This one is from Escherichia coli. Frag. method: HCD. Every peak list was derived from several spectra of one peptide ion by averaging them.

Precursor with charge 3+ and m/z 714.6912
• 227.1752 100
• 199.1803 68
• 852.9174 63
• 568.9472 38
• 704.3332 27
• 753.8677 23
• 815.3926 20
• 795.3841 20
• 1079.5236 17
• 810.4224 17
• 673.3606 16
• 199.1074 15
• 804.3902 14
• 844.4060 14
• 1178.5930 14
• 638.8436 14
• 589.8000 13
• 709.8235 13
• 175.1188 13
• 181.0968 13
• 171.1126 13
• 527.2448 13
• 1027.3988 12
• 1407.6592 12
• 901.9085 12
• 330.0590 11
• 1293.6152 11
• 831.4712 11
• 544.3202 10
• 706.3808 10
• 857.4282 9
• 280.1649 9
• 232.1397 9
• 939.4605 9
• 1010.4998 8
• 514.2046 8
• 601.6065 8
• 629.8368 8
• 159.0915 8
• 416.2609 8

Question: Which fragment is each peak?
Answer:
mz,ion
175.1188,y1+ +R
232.1397,y2+ +G
416.2609,y4+ +AL
544.3202,y5+ +Q
673.3606,y6+ +E
810.4224,y7+ +H
939.4605,y8+ +E
1010.4998,y9+ +A
901.9085,y16++
601.6065,y16+++
227.1752,b2+ +IL
1079.5236,y10-H3PO4+
1178.5930,y11-H3PO4+
589.8000,y11-H3PO4++
1293.6152,y12-H3PO4+
1407.6592,y13-H3PO4+
704.3332,y13-H3PO4++
753.8677,y14-H3PO4++
804.3902,y15-H3PO4++
852.9174,y16-H3PO4++
199.1803,a2+
171.1126,int(LG)
181.0968,int(PT-H2O)
199.1074,int(PT)
527.2448,int(PTVND)

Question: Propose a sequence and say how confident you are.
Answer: ILIPTVNDVS(ph)AEHEQALGR 99%